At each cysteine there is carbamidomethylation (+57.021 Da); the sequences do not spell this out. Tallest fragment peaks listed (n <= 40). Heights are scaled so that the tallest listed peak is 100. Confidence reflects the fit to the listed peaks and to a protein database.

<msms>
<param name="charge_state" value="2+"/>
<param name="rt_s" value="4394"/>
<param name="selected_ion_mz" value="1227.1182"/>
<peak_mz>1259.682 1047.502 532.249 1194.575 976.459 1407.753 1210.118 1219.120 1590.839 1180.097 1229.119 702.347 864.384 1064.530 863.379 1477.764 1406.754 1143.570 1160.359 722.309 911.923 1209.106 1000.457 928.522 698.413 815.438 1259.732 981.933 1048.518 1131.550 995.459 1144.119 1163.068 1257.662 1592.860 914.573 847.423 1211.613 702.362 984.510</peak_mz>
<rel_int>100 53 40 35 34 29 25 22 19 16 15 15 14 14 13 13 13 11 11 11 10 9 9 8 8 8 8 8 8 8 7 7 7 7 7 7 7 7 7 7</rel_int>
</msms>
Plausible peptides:
1. AAVESEEFLAFPAYLLGINQDR	high
Mods: none
Chemical formula: C112H169N27O35
Cleavages seen: 8 of 21
From protein: Unconventional myosin-Ie (MYO1E, Q12965)
What each peak is: y11 1259.68, b10 1047.50, y4 532.25, b11 1194.58, b9 976.46, y14 1590.84, y6 702.35, b8 isotope 864.38, b8 863.38, y13 1477.76, y12 1406.75, y8 928.52, y7 815.44

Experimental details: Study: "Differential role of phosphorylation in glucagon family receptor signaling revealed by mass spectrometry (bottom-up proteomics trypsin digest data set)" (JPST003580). Taxon: Homo sapiens. Conditions of this sample: strain: FreeStyle 293-F; material: cells; treatment: vehicle (DMSO); time: 10 min. Digest: trypsin.